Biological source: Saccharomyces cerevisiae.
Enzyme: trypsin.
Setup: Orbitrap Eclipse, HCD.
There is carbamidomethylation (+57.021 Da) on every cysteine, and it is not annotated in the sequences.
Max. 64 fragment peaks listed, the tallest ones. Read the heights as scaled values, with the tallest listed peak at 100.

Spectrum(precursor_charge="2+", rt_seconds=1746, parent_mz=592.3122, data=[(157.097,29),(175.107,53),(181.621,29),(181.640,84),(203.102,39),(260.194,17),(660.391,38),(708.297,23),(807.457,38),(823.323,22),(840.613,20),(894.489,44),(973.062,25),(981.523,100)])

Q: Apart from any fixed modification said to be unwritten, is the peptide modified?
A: No, there is none to report.

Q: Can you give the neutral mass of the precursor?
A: By the relation M = (m/z − 1.00728) × 2, M is 1182.610 Da.

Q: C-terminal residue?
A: Lysine, i.e. K.

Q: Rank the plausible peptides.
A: TTSSFTEAVIK
Match probability: 99%

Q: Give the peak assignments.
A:
- 175.107: a2
- 203.102: b2
- 260.194: y2
- 660.391: y6
- 807.457: y7
- 894.489: y8
- 981.523: y9

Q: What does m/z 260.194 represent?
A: Peak m/z 260.194 -> y2: the last 2 residues (IK), charge 1+.